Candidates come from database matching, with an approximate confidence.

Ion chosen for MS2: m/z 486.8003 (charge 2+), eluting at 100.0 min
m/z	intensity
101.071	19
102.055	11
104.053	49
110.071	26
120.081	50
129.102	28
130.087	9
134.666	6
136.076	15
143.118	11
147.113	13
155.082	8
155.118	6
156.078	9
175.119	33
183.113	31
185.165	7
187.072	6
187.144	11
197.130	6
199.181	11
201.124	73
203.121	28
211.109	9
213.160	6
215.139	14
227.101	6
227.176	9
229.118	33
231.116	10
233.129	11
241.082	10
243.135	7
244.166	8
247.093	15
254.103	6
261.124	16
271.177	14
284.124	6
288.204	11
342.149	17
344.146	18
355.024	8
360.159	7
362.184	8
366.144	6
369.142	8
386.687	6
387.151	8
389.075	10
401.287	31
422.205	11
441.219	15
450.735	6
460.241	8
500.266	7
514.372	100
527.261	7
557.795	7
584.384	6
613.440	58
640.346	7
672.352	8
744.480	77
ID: EVMVILIR
Estimated confidence: 0.99
Elemental formula: C44H81N11O11S | Calculated monoisotopic mass: 971.5838 Da | Precursor error: +2.3 ppm | Matched intensity: 55% | Observed mass: 971.586 Da
Peak annotations: 175.119 -> y1 +R; 288.204 -> y2 +I; 401.287 -> y3 +L; 514.372 -> y4 +I; 613.440 -> y5 +V; 744.480 -> y6 +M; 229.118 -> b2 +EV; 360.159 -> b3 +M; 271.177 -> y2-NH3; 211.109 -> b2-H2O; 342.149 -> b3-H2O; 441.219 -> b4-H2O; 102.055 -> a1; 201.124 -> a2; 185.165 -> int. VI-CO; 199.181 -> int. IL-CO; 203.121 -> int. VM-CO; 213.160 -> int. VI; 227.176 -> int. IL; 231.116 -> int. VM; 104.053 -> M immonium

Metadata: Phenol protein extraction with phosphatase inhibitors, SP3 trypsin digestion, TiO2 phosphopeptide enrichment; nanoLC (PepMap Neo C18, 120 min gradient) on Orbitrap Exploris 240, data-dependent HCD, label-free. The protease here was trypsin. Note that the data were acquired on Orbitrap Exploris 240 with HCD fragmentation.